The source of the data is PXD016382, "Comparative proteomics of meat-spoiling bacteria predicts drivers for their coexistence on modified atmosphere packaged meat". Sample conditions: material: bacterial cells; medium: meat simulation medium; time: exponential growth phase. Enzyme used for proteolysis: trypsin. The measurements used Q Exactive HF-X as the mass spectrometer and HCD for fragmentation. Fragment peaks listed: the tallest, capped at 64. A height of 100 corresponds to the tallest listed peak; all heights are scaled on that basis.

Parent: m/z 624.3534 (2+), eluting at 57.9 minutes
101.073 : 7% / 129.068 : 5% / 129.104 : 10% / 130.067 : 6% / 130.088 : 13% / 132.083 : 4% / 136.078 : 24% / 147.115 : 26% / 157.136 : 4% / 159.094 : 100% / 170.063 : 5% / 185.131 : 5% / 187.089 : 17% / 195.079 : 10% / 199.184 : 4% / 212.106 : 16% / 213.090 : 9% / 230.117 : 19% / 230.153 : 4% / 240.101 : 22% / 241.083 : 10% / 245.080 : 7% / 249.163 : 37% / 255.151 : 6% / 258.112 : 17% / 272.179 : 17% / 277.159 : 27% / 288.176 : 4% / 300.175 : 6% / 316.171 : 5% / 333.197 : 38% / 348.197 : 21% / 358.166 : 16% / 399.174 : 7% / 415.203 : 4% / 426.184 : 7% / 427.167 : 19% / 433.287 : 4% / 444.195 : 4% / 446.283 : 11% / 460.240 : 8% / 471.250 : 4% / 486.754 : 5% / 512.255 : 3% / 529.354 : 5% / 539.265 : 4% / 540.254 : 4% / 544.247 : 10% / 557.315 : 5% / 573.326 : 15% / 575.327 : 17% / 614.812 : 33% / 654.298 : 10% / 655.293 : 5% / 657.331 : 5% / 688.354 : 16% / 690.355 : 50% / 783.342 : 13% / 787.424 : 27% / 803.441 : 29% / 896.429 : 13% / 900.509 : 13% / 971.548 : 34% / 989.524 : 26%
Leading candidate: YLAIVDLGMPR 99%
Calculated mass: 1246.6744 Da
Precursor error: +14.3 ppm
Bond coverage: 7 of 10
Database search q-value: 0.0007
Protein match: Glutamyl-tRNA reductase (hemA, A0A1D2KTM0)
Protein positions: 270-280
Observed mass: 1246.692 Da
Peaks accounted for: 249.163 -> a2 | 971.548 -> y9 | 787.424 -> y7 | 277.159 -> b2 | 136.078 -> Y immonium | 348.197 -> b3 | 272.179 -> y2 | 688.354 -> y6 | 573.326 -> y5 | 900.509 -> y8 | 460.240 -> y4 | 255.151 -> y2-NH3
Probable co-eluting peptide: QEWIDELWK (2+, m/z 623.82): 147.115 -> y1 | 258.112 -> b2 | 333.197 -> y2 | 444.195 -> b3 | 446.283 -> y3 | 575.327 -> y4 | 690.355 -> y5 | 803.441 -> y6 | 989.524 -> y7